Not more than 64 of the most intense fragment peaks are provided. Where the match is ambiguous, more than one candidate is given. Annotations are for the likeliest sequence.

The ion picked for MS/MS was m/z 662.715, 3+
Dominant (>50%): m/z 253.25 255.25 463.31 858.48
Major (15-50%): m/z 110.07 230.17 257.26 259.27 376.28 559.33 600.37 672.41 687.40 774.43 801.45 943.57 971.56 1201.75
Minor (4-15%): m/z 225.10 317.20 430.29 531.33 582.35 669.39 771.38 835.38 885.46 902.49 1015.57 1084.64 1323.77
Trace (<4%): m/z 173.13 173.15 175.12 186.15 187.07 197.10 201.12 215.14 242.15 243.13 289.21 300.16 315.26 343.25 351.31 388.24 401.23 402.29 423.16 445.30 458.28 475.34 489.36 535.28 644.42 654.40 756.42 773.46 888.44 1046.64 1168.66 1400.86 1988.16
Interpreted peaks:
110.07: imm(H)
187.07: internal EG
197.10: internal SH-CO
215.14: internal LE-CO
225.10: internal SH
230.17: intact tag
242.15: internal IQ
243.13: internal LE
289.21: a1
300.16: internal LEG
317.20: b1
376.28: y1
402.29: a2
430.29: b2
445.30: y2-H2O
463.31: y2
531.33: a3
559.33: b3
582.35: y3-H2O
600.37: y3
644.42: a4
654.40: b4-H2O
669.39: y4-H2O
672.41: b4
687.40: y4
756.42: y5-H2O
773.46: a5
774.43: y5
801.45: b5
858.48: b6
885.46: y6-NH3
902.49: y6
943.57: a7
971.56: b7
1015.57: y7
1084.64: b8
1168.66: y9-NH3
Plausible peptides:
* (+229.16)-SLELEGLIQSSHSK(+229.16), 99%
PTMs: a TMT 6/10/11-plex tag on the N-terminus and a TMT 6/10/11-plex tag on K14
Calculated monoisotopic mass: 1985.1199 Da
Matched intensity: 66%
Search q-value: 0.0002
Precursor neutral mass: 1985.123 Da
Residues whose order the peaks leave open: none

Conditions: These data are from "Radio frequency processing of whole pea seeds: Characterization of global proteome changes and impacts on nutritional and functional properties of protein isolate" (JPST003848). In terms of species, the sample is from Lathyrus oleraceus subsp. oleraceus. Recorded for this sample: material: seed protein isolate. Digestion protease: trypsin. Note that the instrument was Q Exactive.